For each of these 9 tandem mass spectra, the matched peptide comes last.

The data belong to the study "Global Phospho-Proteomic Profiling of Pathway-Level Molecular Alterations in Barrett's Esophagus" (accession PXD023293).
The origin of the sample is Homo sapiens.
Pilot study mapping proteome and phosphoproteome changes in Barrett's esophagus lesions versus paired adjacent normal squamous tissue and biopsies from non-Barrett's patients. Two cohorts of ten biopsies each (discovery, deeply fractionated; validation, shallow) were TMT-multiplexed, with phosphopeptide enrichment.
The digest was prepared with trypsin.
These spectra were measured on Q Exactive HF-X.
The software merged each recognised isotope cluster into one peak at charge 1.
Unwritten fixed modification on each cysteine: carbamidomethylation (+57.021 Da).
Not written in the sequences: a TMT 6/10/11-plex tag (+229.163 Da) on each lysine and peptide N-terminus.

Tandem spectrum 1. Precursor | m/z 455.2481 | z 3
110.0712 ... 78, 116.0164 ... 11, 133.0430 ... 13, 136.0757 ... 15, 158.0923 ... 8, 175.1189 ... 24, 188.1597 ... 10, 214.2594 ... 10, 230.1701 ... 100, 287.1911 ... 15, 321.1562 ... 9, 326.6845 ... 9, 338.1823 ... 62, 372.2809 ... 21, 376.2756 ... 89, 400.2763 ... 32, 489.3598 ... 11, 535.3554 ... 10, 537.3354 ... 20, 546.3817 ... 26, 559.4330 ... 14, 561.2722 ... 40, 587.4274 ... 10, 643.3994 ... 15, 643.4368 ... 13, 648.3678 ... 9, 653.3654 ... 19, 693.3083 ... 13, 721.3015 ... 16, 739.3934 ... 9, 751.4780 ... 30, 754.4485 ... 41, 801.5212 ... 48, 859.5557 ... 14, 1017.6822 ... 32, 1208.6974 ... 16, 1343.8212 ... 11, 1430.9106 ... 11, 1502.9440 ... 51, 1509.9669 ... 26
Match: DTDCPGIK (prob. 0.99)
Assignments:
110.0712 ... 78 [unassigned], 116.0164 ... 11 [unassigned], 133.0430 ... 13 [C(cam) immonium], 136.0757 ... 15 [unassigned], 158.0923 ... 8 [unassigned], 175.1189 ... 24 [unassigned], 188.1597 ... 10 [unassigned], 214.2594 ... 10 [unassigned], 230.1701 ... 100 [cleaved tag], 287.1911 ... 15 [unassigned], 321.1562 ... 9 [unassigned], 326.6845 ... 9 [unassigned], 338.1823 ... 62 [unassigned], 372.2809 ... 21 [unassigned], 376.2756 ... 89 [y1], 400.2763 ... 32 [unassigned], 489.3598 ... 11 [y2], 535.3554 ... 10 [unassigned], 537.3354 ... 20 [unassigned], 546.3817 ... 26 [y3], 559.4330 ... 14 [unassigned], 561.2722 ... 40 [b3], 587.4274 ... 10 [unassigned], 643.3994 ... 15 [unassigned], 643.4368 ... 13 [y4], 648.3678 ... 9 [unassigned], 653.3654 ... 19 [unassigned], 693.3083 ... 13 [a4], 721.3015 ... 16 [b4], 739.3934 ... 9 [unassigned], 751.4780 ... 30 [unassigned], 754.4485 ... 41 [unassigned], 801.5212 ... 48 [unassigned], 859.5557 ... 14 [unassigned], 1017.6822 ... 32 [unassigned], 1208.6974 ... 16 [unassigned], 1343.8212 ... 11 [unassigned], 1430.9106 ... 11 [unassigned], 1502.9440 ... 51 [unassigned], 1509.9669 ... 26 [unassigned]

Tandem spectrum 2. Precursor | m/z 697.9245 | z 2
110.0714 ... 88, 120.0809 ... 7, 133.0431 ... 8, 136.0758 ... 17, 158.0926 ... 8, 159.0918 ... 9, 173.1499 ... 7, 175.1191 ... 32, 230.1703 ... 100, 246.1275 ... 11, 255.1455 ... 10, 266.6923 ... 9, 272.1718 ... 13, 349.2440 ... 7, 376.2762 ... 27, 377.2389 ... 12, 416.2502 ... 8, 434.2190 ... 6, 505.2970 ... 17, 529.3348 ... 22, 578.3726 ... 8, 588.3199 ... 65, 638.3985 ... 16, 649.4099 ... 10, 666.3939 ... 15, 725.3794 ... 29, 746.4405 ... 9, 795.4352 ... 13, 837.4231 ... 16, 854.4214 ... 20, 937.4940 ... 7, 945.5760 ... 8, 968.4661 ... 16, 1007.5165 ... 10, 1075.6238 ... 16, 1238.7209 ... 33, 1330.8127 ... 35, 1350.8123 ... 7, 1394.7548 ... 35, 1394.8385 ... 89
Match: FQLQATTK (prob. 0.90)
Assignments:
110.0714 ... 88 [unassigned], 120.0809 ... 7 [F immonium], 133.0431 ... 8 [unassigned], 136.0758 ... 17 [unassigned], 158.0926 ... 8 [unassigned], 159.0918 ... 9 [unassigned], 173.1499 ... 7 [unassigned], 175.1191 ... 32 [unassigned], 230.1703 ... 100 [cleaved tag], 246.1275 ... 11 [unassigned], 255.1455 ... 10 [unassigned], 266.6923 ... 9 [unassigned], 272.1718 ... 13 [unassigned], 349.2440 ... 7 [a1], 376.2762 ... 27 [y1], 377.2389 ... 12 [b1], 416.2502 ... 8 [unassigned], 434.2190 ... 6 [unassigned], 505.2970 ... 17 [b2], 529.3348 ... 22 [unassigned], 578.3726 ... 8 [y3], 588.3199 ... 65 [unassigned], 638.3985 ... 16 [unassigned], 649.4099 ... 10 [y4], 666.3939 ... 15 [unassigned], 725.3794 ... 29 [unassigned], 746.4405 ... 9 [b4], 795.4352 ... 13 [unassigned], 837.4231 ... 16 [unassigned], 854.4214 ... 20 [unassigned], 937.4940 ... 7 [unassigned], 945.5760 ... 8 [unassigned], 968.4661 ... 16 [unassigned], 1007.5165 ... 10 [unassigned], 1075.6238 ... 16 [unassigned], 1238.7209 ... 33 [unassigned], 1330.8127 ... 35 [unassigned], 1350.8123 ... 7 [unassigned], 1394.7548 ... 35 [unassigned], 1394.8385 ... 89 [parent]

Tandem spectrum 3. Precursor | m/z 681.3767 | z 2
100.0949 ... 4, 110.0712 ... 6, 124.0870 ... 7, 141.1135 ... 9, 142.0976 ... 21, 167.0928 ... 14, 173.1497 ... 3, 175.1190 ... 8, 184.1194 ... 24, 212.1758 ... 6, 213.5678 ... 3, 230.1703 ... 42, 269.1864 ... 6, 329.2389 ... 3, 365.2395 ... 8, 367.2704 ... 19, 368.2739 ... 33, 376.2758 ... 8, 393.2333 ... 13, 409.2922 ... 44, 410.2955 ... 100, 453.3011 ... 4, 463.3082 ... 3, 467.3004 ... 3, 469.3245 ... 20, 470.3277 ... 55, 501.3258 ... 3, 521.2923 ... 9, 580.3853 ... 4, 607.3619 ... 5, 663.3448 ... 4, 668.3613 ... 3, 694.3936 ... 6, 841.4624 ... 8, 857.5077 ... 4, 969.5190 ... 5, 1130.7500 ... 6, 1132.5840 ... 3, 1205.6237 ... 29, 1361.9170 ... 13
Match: YQFSGSSK (prob. 0.90)
Assignments:
100.0949 ... 4 [unassigned], 110.0712 ... 6 [unassigned], 124.0870 ... 7 [unassigned], 141.1135 ... 9 [unassigned], 142.0976 ... 21 [unassigned], 167.0928 ... 14 [unassigned], 173.1497 ... 3 [unassigned], 175.1190 ... 8 [unassigned], 184.1194 ... 24 [unassigned], 212.1758 ... 6 [unassigned], 213.5678 ... 3 [unassigned], 230.1703 ... 42 [cleaved tag], 269.1864 ... 6 [unassigned], 329.2389 ... 3 [unassigned], 365.2395 ... 8 [a1], 367.2704 ... 19 [unassigned], 368.2739 ... 33 [unassigned], 376.2758 ... 8 [y1], 393.2333 ... 13 [b1], 409.2922 ... 44 [unassigned], 410.2955 ... 100 [unassigned], 453.3011 ... 4 [unassigned], 463.3082 ... 3 [y2], 467.3004 ... 3 [unassigned], 469.3245 ... 20 [unassigned], 470.3277 ... 55 [unassigned], 501.3258 ... 3 [unassigned], 521.2923 ... 9 [b2], 580.3853 ... 4 [unassigned], 607.3619 ... 5 [y4], 663.3448 ... 4 [unassigned], 668.3613 ... 3 [b3], 694.3936 ... 6 [y5], 841.4624 ... 8 [y6], 857.5077 ... 4 [unassigned], 969.5190 ... 5 [y7], 1130.7500 ... 6 [unassigned], 1132.5840 ... 3 [unassigned], 1205.6237 ... 29 [unassigned], 1361.9170 ... 13 [unassigned]

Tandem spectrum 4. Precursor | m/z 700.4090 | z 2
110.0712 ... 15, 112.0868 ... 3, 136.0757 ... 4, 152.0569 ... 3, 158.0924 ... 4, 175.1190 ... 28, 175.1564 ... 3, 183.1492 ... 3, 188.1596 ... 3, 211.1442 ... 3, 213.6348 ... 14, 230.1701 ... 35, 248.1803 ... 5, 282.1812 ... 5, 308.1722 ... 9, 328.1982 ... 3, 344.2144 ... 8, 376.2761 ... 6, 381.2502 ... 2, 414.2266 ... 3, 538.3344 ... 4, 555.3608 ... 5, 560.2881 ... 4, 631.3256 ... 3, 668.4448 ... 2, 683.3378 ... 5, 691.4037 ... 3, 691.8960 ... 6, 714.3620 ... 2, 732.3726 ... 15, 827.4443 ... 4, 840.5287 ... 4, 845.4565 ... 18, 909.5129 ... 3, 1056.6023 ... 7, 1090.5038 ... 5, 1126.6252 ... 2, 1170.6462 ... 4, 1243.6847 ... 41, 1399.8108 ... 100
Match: NSEATLPIAVR (prob. 0.99)
Assignments:
110.0712 ... 15 [unassigned], 112.0868 ... 3 [R-NH3 immonium], 136.0757 ... 4 [unassigned], 152.0569 ... 3 [unassigned], 158.0924 ... 4 [y1-NH3], 175.1190 ... 28 [y1], 175.1564 ... 3 [unassigned], 183.1492 ... 3 [unassigned], 188.1596 ... 3 [unassigned], 211.1442 ... 3 [unassigned], 213.6348 ... 14 [unassigned], 230.1701 ... 35 [cleaved tag], 248.1803 ... 5 [unassigned], 282.1812 ... 5 [internal-PIA], 308.1722 ... 9 [unassigned], 328.1982 ... 3 [y3-NH3], 344.2144 ... 8 [b1], 376.2761 ... 6 [unassigned], 381.2502 ... 2 [internal-PIAV], 414.2266 ... 3 [unassigned], 538.3344 ... 4 [y5-NH3], 555.3608 ... 5 [y5], 560.2881 ... 4 [b3], 631.3256 ... 3 [b4], 668.4448 ... 2 [y6], 683.3378 ... 5 [unassigned], 691.4037 ... 3 [parent-H2O(2+)], 691.8960 ... 6 [parent-NH3(2+)], 714.3620 ... 2 [b5-H2O], 732.3726 ... 15 [b5], 827.4443 ... 4 [b6-H2O], 840.5287 ... 4 [y8], 845.4565 ... 18 [b6], 909.5129 ... 3 [unassigned], 1056.6023 ... 7 [y10], 1090.5038 ... 5 [unassigned], 1126.6252 ... 2 [b9], 1170.6462 ... 4 [unassigned], 1243.6847 ... 41 [unassigned], 1399.8108 ... 100 [parent]

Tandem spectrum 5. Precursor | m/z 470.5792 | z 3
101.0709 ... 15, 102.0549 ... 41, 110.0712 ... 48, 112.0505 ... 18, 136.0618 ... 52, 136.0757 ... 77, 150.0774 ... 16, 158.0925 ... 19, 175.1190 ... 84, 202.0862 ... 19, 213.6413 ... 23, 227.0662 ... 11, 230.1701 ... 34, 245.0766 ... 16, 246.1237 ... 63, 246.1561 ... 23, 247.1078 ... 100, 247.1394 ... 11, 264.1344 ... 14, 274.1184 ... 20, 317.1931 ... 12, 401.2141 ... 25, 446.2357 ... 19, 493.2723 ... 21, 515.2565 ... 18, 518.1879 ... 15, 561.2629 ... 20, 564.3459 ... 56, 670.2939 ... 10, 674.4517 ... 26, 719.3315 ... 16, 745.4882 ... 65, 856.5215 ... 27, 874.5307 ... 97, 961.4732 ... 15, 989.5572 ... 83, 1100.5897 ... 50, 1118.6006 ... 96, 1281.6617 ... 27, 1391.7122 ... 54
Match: QPEPPADEAAR (prob. 0.90)
Assignments:
101.0709 ... 15 [Q immonium], 102.0549 ... 41 [E immonium], 110.0712 ... 48 [unassigned], 112.0505 ... 18 [unassigned], 136.0618 ... 52 [unassigned], 136.0757 ... 77 [unassigned], 150.0774 ... 16 [unassigned], 158.0925 ... 19 [y1-NH3], 175.1190 ... 84 [y1], 202.0862 ... 19 [unassigned], 213.6413 ... 23 [unassigned], 227.0662 ... 11 [unassigned], 230.1701 ... 34 [cleaved tag], 245.0766 ... 16 [unassigned], 246.1237 ... 63 [unassigned], 246.1561 ... 23 [y2], 247.1078 ... 100 [unassigned], 247.1394 ... 11 [unassigned], 264.1344 ... 14 [unassigned], 274.1184 ... 20 [unassigned], 317.1931 ... 12 [y3], 401.2141 ... 25 [unassigned], 446.2357 ... 19 [y4], 493.2723 ... 21 [unassigned], 515.2565 ... 18 [unassigned], 518.1879 ... 15 [unassigned], 561.2629 ... 20 [y5], 564.3459 ... 56 [unassigned], 670.2939 ... 10 [unassigned], 674.4517 ... 26 [unassigned], 719.3315 ... 16 [unassigned], 745.4882 ... 65 [unassigned], 856.5215 ... 27 [unassigned], 874.5307 ... 97 [unassigned], 961.4732 ... 15 [unassigned], 989.5572 ... 83 [unassigned], 1100.5897 ... 50 [unassigned], 1118.6006 ... 96 [unassigned], 1281.6617 ... 27 [unassigned], 1391.7122 ... 54 [unassigned]

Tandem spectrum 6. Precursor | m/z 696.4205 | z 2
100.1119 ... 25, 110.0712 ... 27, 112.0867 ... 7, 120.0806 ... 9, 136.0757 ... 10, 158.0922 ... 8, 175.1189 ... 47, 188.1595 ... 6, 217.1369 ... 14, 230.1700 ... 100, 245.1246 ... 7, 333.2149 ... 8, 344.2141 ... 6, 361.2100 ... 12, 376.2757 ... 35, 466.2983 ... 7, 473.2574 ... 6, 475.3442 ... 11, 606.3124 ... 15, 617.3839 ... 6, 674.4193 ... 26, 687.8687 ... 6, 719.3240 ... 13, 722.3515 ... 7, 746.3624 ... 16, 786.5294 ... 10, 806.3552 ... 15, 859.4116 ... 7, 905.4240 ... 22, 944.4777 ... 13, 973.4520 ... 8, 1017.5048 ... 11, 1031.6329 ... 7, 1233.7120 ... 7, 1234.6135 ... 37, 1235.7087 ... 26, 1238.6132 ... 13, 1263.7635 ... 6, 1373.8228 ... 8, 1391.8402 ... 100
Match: MTGSPTLVK (prob. 0.90)
Assignments:
100.1119 ... 25 [unassigned], 110.0712 ... 27 [unassigned], 112.0867 ... 7 [unassigned], 120.0806 ... 9 [unassigned], 136.0757 ... 10 [unassigned], 158.0922 ... 8 [unassigned], 175.1189 ... 47 [unassigned], 188.1595 ... 6 [unassigned], 217.1369 ... 14 [unassigned], 230.1700 ... 100 [cleaved tag], 245.1246 ... 7 [unassigned], 333.2149 ... 8 [a1], 344.2141 ... 6 [unassigned], 361.2100 ... 12 [b1], 376.2757 ... 35 [y1], 466.2983 ... 7 [unassigned], 473.2574 ... 6 [unassigned], 475.3442 ... 11 [y2], 606.3124 ... 15 [b4], 617.3839 ... 6 [unassigned], 674.4193 ... 26 [unassigned], 687.8687 ... 6 [unassigned], 719.3240 ... 13 [unassigned], 722.3515 ... 7 [unassigned], 746.3624 ... 16 [unassigned], 786.5294 ... 10 [y5], 806.3552 ... 15 [unassigned], 859.4116 ... 7 [unassigned], 905.4240 ... 22 [unassigned], 944.4777 ... 13 [unassigned], 973.4520 ... 8 [unassigned], 1017.5048 ... 11 [unassigned], 1031.6329 ... 7 [y8], 1233.7120 ... 7 [unassigned], 1234.6135 ... 37 [unassigned], 1235.7087 ... 26 [unassigned], 1238.6132 ... 13 [unassigned], 1263.7635 ... 6 [unassigned], 1373.8228 ... 8 [unassigned], 1391.8402 ... 100 [parent]

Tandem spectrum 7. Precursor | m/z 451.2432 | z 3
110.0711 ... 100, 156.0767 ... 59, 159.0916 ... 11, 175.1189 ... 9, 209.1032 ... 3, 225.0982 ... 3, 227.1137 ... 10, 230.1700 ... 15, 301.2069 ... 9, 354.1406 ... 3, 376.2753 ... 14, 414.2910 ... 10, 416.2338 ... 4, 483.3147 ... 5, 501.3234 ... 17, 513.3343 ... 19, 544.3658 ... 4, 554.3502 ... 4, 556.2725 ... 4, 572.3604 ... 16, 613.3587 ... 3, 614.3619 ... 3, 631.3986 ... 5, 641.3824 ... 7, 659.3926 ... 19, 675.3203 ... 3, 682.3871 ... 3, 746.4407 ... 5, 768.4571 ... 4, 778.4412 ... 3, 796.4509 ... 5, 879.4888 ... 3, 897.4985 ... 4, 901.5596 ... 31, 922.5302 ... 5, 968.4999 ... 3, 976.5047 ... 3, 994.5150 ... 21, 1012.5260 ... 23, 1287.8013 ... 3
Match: ALSASHTDLAH (prob. 0.99)
Assignments:
110.0711 ... 100 [H immonium], 156.0767 ... 59 [y1], 159.0916 ... 11 [unassigned], 175.1189 ... 9 [unassigned], 209.1032 ... 3 [y2-H2O], 225.0982 ... 3 [internal-SH], 227.1137 ... 10 [y2], 230.1700 ... 15 [cleaved tag], 301.2069 ... 9 [b1], 354.1406 ... 3 [internal-HTD], 376.2753 ... 14 [unassigned], 414.2910 ... 10 [b2], 416.2338 ... 4 [unassigned], 483.3147 ... 5 [b3-H2O], 501.3234 ... 17 [b3], 513.3343 ... 19 [unassigned], 544.3658 ... 4 [a4], 554.3502 ... 4 [b4-H2O], 556.2725 ... 4 [y5], 572.3604 ... 16 [b4], 613.3587 ... 3 [unassigned], 614.3619 ... 3 [unassigned], 631.3986 ... 5 [a5], 641.3824 ... 7 [b5-H2O], 659.3926 ... 19 [b5], 675.3203 ... 3 [y6-H2O], 682.3871 ... 3 [unassigned], 746.4407 ... 5 [unassigned], 768.4571 ... 4 [a6], 778.4412 ... 3 [b6-H2O], 796.4509 ... 5 [b6], 879.4888 ... 3 [b7-H2O], 897.4985 ... 4 [b7], 901.5596 ... 31 [unassigned], 922.5302 ... 5 [unassigned], 968.4999 ... 3 [unassigned], 976.5047 ... 3 [unassigned], 994.5150 ... 21 [b8-H2O], 1012.5260 ... 23 [b8], 1287.8013 ... 3 [unassigned]

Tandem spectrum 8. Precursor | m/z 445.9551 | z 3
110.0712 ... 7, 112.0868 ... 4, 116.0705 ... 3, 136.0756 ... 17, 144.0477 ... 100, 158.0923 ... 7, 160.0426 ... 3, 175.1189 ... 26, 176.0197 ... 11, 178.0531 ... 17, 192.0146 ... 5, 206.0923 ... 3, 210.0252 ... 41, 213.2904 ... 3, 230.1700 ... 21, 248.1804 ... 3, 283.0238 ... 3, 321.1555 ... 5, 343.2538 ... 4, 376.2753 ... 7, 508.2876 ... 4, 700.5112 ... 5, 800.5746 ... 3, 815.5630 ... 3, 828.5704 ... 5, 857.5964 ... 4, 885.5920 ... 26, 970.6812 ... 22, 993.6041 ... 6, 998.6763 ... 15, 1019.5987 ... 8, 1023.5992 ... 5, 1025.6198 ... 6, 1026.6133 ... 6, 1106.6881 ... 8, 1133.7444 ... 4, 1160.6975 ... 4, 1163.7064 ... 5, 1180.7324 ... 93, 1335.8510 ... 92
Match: LKQGLYR (prob. 0.99)
Assignments:
110.0712 ... 7 [unassigned], 112.0868 ... 4 [R-NH3 immonium], 116.0705 ... 3 [unassigned], 136.0756 ... 17 [Y immonium], 144.0477 ... 100 [unassigned], 158.0923 ... 7 [y1-NH3], 160.0426 ... 3 [unassigned], 175.1189 ... 26 [y1], 176.0197 ... 11 [unassigned], 178.0531 ... 17 [unassigned], 192.0146 ... 5 [unassigned], 206.0923 ... 3 [unassigned], 210.0252 ... 41 [unassigned], 213.2904 ... 3 [unassigned], 230.1700 ... 21 [cleaved tag], 248.1804 ... 3 [unassigned], 283.0238 ... 3 [unassigned], 321.1555 ... 5 [y2-NH3], 343.2538 ... 4 [b1], 376.2753 ... 7 [unassigned], 508.2876 ... 4 [y4], 700.5112 ... 5 [b2], 800.5746 ... 3 [a3], 815.5630 ... 3 [unassigned], 828.5704 ... 5 [b3], 857.5964 ... 4 [a4], 885.5920 ... 26 [b4], 970.6812 ... 22 [a5], 993.6041 ... 6 [y6], 998.6763 ... 15 [b5], 1019.5987 ... 8 [unassigned], 1023.5992 ... 5 [unassigned], 1025.6198 ... 6 [unassigned], 1026.6133 ... 6 [unassigned], 1106.6881 ... 8 [unassigned], 1133.7444 ... 4 [unassigned], 1160.6975 ... 4 [unassigned], 1163.7064 ... 5 [unassigned], 1180.7324 ... 93 [unassigned], 1335.8510 ... 92 [parent]

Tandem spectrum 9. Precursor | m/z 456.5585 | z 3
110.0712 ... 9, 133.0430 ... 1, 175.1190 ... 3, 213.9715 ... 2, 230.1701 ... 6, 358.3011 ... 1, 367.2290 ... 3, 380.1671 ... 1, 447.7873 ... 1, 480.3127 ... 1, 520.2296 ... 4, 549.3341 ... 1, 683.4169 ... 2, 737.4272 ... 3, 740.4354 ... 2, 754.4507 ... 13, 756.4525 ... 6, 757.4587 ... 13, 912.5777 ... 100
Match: HLCAHGQCR (prob. 0.90)
Assignments:
110.0712 ... 9 [H immonium], 133.0430 ... 1 [C(cam) immonium], 175.1190 ... 3 [y1], 213.9715 ... 2 [unassigned], 230.1701 ... 6 [cleaved tag], 358.3011 ... 1 [unassigned], 367.2290 ... 3 [b1], 380.1671 ... 1 [unassigned], 447.7873 ... 1 [unassigned], 480.3127 ... 1 [b2], 520.2296 ... 4 [y4], 549.3341 ... 1 [unassigned], 683.4169 ... 2 [unassigned], 737.4272 ... 3 [unassigned], 740.4354 ... 2 [unassigned], 754.4507 ... 13 [unassigned], 756.4525 ... 6 [unassigned], 757.4587 ... 13 [unassigned], 912.5777 ... 100 [unassigned]